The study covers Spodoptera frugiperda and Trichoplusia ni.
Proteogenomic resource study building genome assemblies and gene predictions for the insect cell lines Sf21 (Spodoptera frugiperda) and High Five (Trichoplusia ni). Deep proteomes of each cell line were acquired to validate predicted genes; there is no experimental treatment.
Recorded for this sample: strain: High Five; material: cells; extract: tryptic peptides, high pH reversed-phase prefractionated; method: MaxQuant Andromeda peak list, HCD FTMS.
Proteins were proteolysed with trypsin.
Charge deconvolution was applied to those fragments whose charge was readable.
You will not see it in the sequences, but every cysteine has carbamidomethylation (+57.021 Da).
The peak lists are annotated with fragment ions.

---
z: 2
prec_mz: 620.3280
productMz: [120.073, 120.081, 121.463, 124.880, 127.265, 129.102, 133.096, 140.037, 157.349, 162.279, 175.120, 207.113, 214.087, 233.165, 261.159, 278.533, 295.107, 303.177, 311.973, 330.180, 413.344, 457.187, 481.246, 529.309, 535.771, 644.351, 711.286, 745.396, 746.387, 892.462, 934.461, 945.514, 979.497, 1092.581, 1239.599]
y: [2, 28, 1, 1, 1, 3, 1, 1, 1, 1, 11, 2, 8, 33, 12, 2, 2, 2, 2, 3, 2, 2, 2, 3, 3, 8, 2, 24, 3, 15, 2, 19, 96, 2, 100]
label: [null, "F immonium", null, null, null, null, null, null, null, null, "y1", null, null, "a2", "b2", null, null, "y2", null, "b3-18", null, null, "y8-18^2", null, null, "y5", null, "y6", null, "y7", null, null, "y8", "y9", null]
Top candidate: FLSFTNNIQR (0.99)
Mods: none; Molecular formula: C56H86N16O16; Neutral mass: 1238.641 Da